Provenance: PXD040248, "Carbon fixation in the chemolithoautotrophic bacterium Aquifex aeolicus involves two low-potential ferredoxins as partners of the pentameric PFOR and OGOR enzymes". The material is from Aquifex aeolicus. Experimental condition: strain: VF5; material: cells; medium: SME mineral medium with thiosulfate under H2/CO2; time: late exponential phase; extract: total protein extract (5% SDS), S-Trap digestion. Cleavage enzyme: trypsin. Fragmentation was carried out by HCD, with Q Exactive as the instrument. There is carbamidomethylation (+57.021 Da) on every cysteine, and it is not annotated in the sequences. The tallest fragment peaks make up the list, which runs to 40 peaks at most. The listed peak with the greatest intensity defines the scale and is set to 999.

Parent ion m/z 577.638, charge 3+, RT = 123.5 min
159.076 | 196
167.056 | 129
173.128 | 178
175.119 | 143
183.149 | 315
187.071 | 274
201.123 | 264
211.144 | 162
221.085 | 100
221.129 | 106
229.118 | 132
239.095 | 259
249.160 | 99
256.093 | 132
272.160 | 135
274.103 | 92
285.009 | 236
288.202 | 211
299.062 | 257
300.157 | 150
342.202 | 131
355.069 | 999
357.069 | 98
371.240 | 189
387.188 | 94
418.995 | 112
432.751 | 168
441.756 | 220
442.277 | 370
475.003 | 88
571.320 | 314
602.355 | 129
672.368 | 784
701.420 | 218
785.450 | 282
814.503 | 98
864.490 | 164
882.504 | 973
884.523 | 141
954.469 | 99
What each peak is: 159.08 = a2, 175.12 = y1, 183.15 = internal LP-CO, 187.07 = b2, 211.14 = internal LP, 256.09 = internal DSA-H2O, 272.16 = a3, 274.10 = internal DSA, 300.16 = b3, 371.24 = y3, 387.19 = internal DSAL, 432.75 = y8-H2O^2, 441.76 = y8^2, 442.28 = y4, 571.32 = y5, 672.37 = y6, 785.45 = y7, 864.49 = y8-H2O, 882.50 = y8
Call: GEIYDSALPLTEAPVR
Assignment confidence: 99%
Could also be: n/a
Chemical formula: C77H123N19O26 | Theoretical neutral mass: 1729.8887 Da | Share of listed intensity explained: 56% | Backbone bonds with an ion: 9 of 15 | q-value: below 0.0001 | Protein: Succinyl-CoA ligase beta subunit (sucC1, O67330) | Position in protein: 386-401 | Observed mass: 1729.892 Da